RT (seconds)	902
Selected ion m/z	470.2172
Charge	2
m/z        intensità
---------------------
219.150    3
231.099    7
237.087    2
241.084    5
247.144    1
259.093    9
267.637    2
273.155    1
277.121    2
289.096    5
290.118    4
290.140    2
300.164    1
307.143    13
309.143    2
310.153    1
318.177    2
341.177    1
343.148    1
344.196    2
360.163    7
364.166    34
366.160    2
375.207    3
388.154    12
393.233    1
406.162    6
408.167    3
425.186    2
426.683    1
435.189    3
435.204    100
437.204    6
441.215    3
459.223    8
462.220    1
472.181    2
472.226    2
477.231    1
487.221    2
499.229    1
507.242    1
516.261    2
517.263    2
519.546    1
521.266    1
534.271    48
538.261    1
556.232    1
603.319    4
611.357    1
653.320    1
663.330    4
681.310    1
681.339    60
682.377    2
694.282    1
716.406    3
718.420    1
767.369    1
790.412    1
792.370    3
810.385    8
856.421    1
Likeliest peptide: EEFVAGC(+57.02)K (confidence 99%)
Modified residues: carbamidomethylation on C7
Chemical formula: C40H62N10O14S
Precursor mass error: +3.3 ppm
Matched intensity: 79%
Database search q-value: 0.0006
Measured neutral mass: 938.420 Da
Residues whose order the peaks leave open: C7-K8
Identified fragments: 219.150 = internal FV-CO | 231.099 = a2 | 241.084 = b2-H2O | 247.144 = internal FV | 259.093 = b2 | 267.637 = y5++ | 277.121 = internal EF | 289.096 = internal AGC(+57.02) | 290.118 = y2-NH3 | 307.143 = y2 | 341.177 = y6++ | 364.166 = y3 | 375.207 = internal FVAG | 388.154 = b3-H2O | 406.162 = b3 | 435.204 = y4 | 487.221 = b4-H2O | 534.271 = y5 | 681.339 = y6 | 792.370 = y7-H2O | 810.385 = y7

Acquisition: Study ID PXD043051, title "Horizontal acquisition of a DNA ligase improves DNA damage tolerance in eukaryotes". The sample material stems from Adineta vaga. Experimental condition: material: whole animal soluble protein extract. Proteins were proteolysed with trypsin. Instrument for these spectra: timsTOF Pro.